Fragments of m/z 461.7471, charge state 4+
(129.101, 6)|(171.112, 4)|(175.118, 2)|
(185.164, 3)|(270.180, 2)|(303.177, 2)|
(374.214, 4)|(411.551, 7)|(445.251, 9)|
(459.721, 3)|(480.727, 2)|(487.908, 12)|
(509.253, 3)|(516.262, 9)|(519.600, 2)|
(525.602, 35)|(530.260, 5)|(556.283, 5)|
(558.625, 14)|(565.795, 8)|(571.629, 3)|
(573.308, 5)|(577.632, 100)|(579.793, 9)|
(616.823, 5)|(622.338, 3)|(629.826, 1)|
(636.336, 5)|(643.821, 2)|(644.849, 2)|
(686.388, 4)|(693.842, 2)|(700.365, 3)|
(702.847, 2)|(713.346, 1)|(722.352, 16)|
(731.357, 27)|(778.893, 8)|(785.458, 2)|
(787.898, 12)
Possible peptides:
* IGVIGGDGVGPVVLQAAQR and a calcium ion in place of two protons (+37.947 Da), position not fixed by the fragments (confidence 0.90)
Observed mass: 1842.959 Da
Marked peaks:
171.112	b2
175.118	y1
270.180	b3
303.177	y2
374.214	y3
445.251	y4
556.283	y5-NH3
573.308	y5
686.388	y6
693.842	y14-H2O^2+
702.847	y14^2+
722.352	y15-H2O^2+
731.357	y15^2+
778.893	y16-H2O^2+
785.458	y7
787.898	y16^2+

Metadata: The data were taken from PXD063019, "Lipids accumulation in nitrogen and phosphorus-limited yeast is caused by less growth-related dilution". The study covers Yarrowia lipolytica and Rhodotorula toruloides. Sample conditions: strain: IFO0880; material: cells; method: label-free data-dependent acquisition, Orbitrap Fusion Lumos. The sample was digested using trypsin. Precursor fragmentation: HCD.